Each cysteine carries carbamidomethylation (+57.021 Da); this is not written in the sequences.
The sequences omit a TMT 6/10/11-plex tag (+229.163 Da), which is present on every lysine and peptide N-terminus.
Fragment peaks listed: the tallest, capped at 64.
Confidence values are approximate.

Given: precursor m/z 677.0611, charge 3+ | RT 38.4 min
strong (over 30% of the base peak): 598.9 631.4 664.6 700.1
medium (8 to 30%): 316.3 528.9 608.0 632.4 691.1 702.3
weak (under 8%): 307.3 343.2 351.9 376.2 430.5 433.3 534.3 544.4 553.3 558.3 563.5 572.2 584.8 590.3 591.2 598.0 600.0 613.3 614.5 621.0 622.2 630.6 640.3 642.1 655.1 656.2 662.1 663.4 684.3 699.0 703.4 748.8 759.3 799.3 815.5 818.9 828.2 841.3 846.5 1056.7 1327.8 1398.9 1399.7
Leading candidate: TVQSNSPISALAPTGK (high)
Mods: only the fixed ones
Cleavages seen: 10 of 15
Taxon: Homo sapiens
Precursor neutral mass: 2028.161 Da
Labelled peaks: y4++ at 316.3, y5++ at 351.9, y1+ at 376.2, y2+ at 433.3, b8++ at 528.9, y3+ at 534.3, b3+ at 558.3, b9-H2O++ at 563.5, b10-H2O++ at 598.9, b10++ at 608.0, y4-H2O+ at 613.3, y4+ at 631.4, y4+ M+1 at 632.4, b11++ at 664.6, b12-H2O++ at 691.1, b12++ at 700.1, y5+ at 702.3, y5+ M+1 at 703.4, b5+ at 759.3, y6+ at 815.5, b6+ at 846.5, b8+ at 1056.7, b12+ at 1398.9, b12+ M+1 at 1399.7

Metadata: The sample is from Homo sapiens. Sample conditions: material: cells (streptavidin-enriched proximity-labeled proteins); genotype: doxycycline-inducible AT1R-APEX overexpression; extract: biotin-streptavidin enrichment; method: TMT multiplexed labeling, Orbitrap. The proteins were cleaved with trypsin. The fragmentation method was CID. MS2 resolution: low (0.5 m/z tolerance).